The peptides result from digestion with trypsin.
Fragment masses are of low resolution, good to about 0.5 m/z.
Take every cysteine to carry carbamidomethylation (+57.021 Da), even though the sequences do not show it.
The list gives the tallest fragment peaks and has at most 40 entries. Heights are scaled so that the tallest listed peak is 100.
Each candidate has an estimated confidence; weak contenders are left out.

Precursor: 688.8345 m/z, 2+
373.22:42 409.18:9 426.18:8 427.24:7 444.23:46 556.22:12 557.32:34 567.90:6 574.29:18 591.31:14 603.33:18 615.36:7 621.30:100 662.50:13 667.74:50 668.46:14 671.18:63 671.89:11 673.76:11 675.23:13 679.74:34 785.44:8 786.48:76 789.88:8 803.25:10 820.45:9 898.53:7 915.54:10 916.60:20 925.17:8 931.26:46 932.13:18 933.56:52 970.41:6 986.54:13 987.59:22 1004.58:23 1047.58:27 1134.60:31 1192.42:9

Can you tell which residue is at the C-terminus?
Arginine, R.

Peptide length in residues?
Length: 13 residues.

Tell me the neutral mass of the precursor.
1375.654 Da, obtained as 2 × (m/z − 1.00728).

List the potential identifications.
GNASNFTQLAGMR(+10.01), very strong, 99%

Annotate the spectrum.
[(373.22, "y3"), (557.32, "y5"), (786.48, "y7"), (933.56, "y8"), (1047.58, "y9"), (1134.60, "y10"), (567.90, "y10^2"), (603.33, "y11^2"), (591.31, "b6"), (820.45, "b8"), (1004.58, "b10"), (668.46, "y6-NH3"), (426.18, "b5-H2O"), (574.29, "b6-NH3"), (675.23, "b7-NH3"), (986.54, "b10-H2O"), (987.59, "b10-NH3"), (444.23, "y4 or b5"), (915.54, "y8-H2O or b9-H2O"), (916.60, "y8-NH3 or b9-NH3"), (679.74, "precursor-H2O^2")]

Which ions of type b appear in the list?
b6, b8 and b10.

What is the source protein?
DNA-directed RNA polymerase subunit beta' (rpoC, P0C1T4), residues 740 to 752 (not unique: other genes encoding it, 1).